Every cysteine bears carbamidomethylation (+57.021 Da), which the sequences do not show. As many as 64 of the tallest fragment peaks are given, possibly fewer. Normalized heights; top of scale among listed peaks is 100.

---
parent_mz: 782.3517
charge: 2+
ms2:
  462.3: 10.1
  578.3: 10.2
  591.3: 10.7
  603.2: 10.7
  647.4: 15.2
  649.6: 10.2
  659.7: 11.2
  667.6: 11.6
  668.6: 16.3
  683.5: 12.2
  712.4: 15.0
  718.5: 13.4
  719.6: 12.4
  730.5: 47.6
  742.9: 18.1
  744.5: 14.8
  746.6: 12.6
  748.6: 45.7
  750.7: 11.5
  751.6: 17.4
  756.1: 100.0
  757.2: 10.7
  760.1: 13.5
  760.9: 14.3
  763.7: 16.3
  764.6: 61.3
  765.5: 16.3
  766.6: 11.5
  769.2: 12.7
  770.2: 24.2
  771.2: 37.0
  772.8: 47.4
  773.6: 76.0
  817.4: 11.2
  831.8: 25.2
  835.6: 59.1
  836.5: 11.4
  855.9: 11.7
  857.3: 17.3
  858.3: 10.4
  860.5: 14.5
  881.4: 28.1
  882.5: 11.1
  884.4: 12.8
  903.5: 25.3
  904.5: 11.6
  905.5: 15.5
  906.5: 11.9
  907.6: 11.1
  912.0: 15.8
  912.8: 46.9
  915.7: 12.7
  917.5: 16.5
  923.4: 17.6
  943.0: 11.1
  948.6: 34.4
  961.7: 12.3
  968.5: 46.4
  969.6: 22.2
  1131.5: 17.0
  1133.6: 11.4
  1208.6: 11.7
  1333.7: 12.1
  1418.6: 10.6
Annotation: 603.2 (y4); 718.5 (y5); 881.4 (y6); 968.5 (y7); 1131.5 (y8); 1333.7 (y10); 667.6 (y10^2+); 578.3 (b5-18); 773.6 (p-18^2+); 882.5 (y6 isotope); 969.6 (y7 isotope)
Possible peptides:
  TETTYSYDLEWR | 90%
Modifications: none; Calculated monoisotopic mass: 1562.6889 Da; Matched intensity: 19%; Bonds covered: 6 of 11; Measured neutral mass: 1562.689 Da

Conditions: Sampled organism(s): Magallana gigas. Experimental condition: material: gill mitochondria; extract: phosphoprotein-enriched mitochondrial proteins. Proteins were cut into peptides with trypsin. Fragment m/z values are accurate only to about 0.5.